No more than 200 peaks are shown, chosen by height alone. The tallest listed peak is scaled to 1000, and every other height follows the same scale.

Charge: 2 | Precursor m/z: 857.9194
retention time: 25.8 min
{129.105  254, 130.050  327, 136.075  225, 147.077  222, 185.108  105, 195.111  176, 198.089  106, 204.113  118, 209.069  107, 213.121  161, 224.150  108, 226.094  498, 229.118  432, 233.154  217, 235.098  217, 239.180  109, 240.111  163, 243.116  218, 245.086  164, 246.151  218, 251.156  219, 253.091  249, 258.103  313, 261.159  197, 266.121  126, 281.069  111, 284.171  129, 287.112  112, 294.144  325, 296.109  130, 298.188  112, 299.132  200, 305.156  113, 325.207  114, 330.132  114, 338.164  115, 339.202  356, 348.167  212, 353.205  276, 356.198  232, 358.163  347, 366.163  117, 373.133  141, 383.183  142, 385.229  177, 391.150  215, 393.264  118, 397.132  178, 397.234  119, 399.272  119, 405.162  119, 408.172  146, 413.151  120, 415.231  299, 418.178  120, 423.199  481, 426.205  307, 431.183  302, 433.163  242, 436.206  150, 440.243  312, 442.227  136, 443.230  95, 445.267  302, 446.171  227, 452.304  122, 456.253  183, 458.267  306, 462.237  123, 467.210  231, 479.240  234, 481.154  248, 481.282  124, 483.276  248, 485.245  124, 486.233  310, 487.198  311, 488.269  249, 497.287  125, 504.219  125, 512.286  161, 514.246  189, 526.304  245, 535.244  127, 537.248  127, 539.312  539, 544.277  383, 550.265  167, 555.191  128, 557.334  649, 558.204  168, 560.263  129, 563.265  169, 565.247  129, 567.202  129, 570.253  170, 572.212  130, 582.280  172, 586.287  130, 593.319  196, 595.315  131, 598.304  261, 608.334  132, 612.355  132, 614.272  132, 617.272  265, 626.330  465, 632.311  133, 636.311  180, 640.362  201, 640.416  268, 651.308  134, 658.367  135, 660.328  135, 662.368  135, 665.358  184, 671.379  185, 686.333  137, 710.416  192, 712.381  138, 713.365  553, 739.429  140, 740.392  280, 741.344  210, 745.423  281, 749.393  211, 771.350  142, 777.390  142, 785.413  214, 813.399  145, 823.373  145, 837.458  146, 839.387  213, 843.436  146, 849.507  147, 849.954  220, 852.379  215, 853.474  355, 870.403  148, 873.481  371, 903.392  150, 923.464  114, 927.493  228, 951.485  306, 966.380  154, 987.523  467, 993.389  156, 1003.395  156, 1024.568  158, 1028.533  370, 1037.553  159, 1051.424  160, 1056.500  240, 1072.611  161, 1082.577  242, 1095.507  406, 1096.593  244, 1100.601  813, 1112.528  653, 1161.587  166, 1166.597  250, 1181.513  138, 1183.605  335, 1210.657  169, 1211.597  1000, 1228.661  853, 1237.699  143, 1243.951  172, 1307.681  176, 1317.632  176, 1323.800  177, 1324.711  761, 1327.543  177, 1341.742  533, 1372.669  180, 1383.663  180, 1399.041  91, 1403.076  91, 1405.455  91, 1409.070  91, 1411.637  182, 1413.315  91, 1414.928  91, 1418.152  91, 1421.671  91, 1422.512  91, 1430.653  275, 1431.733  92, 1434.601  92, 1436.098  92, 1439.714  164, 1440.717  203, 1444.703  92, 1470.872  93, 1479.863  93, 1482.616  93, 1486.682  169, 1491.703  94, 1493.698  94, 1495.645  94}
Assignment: FILHDINSDGVLDEQ
ID confidence: 0.99
Molecular formula: C75H115N19O27
Calculated monoisotopic mass: 1713.8210 Da
Matched intensity: 18%
Backbone bonds with an ion: 10 of 14
Measured neutral mass: 1713.824 Da
Assigned peaks:
- y1-17, 130.050
- y1, 147.077
- y2-18, 258.103
- b2, 261.159
- y3-18, 373.133
- y3, 391.150
- b8-17^2, 462.237
- y4-18, 486.233
- y4-17, 487.198
- y4, 504.219
- y5-17, 586.287
- b5-18, 608.334
- b5, 626.330
- y6, 660.328
- b6, 739.429
- b7, 853.474
- b8-17, 923.464
- b10-17, 1095.507
- b10, 1112.528
- a11, 1183.605
- b11, 1211.597
- b12-17, 1307.681
- b12, 1324.711
- b13-18, 1421.671
- b13, 1439.714
- b13 iso1, 1440.717

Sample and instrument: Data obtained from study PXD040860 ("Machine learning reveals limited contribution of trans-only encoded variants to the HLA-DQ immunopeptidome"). Sample: Homo sapiens. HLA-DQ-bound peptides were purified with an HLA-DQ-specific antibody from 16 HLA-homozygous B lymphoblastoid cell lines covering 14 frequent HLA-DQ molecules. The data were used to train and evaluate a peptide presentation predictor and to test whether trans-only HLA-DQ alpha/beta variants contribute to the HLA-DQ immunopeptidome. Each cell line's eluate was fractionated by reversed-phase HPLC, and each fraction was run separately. Recorded for this sample: run type: fraction series; strain: IHW09093; material: HLA-homozygous B lymphoblastoid cells; medium: RPMI with 15% fetal bovine serum and sodium pyruvate; extract: HLA-DQ-bound peptides (SPVL3 antibody affinity eluate); fraction: RP-HPLC fraction 22. No protease step here; the peptides were measured undigested. Note that the instrument was TripleTOF 5600.